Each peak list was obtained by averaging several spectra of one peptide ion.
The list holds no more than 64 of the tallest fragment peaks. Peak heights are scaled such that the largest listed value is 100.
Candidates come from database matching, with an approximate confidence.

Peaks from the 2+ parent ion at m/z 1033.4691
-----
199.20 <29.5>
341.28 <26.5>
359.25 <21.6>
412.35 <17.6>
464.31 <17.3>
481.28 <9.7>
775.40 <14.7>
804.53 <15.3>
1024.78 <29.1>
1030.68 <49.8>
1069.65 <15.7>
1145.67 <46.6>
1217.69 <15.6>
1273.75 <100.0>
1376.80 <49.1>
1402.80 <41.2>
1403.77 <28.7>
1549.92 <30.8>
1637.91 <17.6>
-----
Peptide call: QDDASFEGADQDGISILER
Confidence: fairly high, 90%
Modifications: none
Monoisotopic mass: 2064.9236 Da
Intensity explained: 71%
Backbone bonds with an ion: 6 of 18
Order not shown by the fragments: Q1-D3, A4-S5, G8-A9, Q11-R19
Identified fragments:
341.28: b3-H2O
359.25: b3
412.35: b4-H2O
775.40: b7-H2O
1024.78: parent-H2O++
1030.68: y9
1145.67: y10
1273.75: y12
1402.80: y13
1403.77: y13 isotope
1549.92: y14

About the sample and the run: Sample from Zea mays. Fragmentation method: HCD. Fragments were measured at unit resolution, so match them within 0.5 m/z.